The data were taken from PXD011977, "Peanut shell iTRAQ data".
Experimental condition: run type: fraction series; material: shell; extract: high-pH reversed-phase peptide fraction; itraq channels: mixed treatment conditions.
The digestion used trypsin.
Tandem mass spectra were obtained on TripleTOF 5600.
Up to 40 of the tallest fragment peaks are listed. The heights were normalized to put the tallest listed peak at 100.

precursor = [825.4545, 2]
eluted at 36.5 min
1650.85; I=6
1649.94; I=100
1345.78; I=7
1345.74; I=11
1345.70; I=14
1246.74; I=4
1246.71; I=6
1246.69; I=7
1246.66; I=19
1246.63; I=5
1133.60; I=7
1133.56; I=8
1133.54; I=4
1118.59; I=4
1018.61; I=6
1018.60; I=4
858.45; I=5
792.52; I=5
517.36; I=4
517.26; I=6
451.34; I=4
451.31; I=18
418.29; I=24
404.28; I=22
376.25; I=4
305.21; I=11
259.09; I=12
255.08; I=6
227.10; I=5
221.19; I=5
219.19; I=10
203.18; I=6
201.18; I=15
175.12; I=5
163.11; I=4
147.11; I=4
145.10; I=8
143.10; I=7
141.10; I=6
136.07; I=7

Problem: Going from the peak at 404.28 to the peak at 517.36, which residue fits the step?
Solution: The two peaks differ by 113.08; this matches leucine or isoleucine (L/I), residue mass 113.08.

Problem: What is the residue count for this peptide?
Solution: Residues: 11.

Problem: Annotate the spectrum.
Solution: [(404.28, "b1"), (1246.66, "y10"), (1133.56, "y9"), (517.26, "y4"), (858.45, "y7"), (175.12, "y1"), (517.36, "b2")]

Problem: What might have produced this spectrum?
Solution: (itraq8)-VIFQVIENNNR
Chance of being right: 0.99
Alternatives: none

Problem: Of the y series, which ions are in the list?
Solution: y1, y4, y7, y9 and y10.

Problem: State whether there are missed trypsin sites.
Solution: Zero missed sites.